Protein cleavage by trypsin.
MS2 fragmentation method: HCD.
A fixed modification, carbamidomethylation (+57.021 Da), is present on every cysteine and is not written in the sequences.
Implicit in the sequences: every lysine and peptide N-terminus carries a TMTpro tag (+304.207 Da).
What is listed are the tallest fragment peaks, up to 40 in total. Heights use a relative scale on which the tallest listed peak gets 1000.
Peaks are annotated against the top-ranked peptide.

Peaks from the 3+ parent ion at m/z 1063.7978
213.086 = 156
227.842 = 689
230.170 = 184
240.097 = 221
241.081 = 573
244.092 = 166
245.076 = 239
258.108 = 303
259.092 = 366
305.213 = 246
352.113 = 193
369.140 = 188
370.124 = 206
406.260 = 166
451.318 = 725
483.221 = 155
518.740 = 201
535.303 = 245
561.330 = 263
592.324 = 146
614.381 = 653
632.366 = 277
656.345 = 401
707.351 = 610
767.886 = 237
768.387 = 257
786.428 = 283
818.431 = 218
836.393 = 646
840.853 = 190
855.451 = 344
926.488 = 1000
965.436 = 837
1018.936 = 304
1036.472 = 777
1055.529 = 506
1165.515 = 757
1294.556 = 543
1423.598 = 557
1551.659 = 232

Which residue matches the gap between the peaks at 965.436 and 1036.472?
For a gap of 71.036, the match is alanine (A), with residue mass 71.037.

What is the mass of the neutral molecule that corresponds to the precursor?
(m/z − 1.00728) × 3 = 3188.372 Da.

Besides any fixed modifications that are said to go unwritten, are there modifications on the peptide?
Affirmative: phosphorylation on S18.

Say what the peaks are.
y1 = 451.318; y2 = 614.381; y4 = 786.428; b1 = 406.260; b2 = 535.303; b3 = 592.324; b4 = 707.351; b5 = 836.393; b6 = 965.436; b7 = 1036.472; b8 = 1165.515; b9 = 1294.556; b10 = 1423.598; b11 = 1551.659; y5-H3PO4 = 855.451; y6-H3PO4 = 926.488; y7-H3PO4 = 1055.529; internal EQ-H2O = 240.097; internal EE-H2O = 241.081; internal EN = 244.092; internal DE = 245.076; internal EQ = 258.108; internal EE = 259.092; whole tag = 305.213

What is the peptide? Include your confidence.
TEGDEEAEEEQEENLEAS(+79.97)GDYK (99%)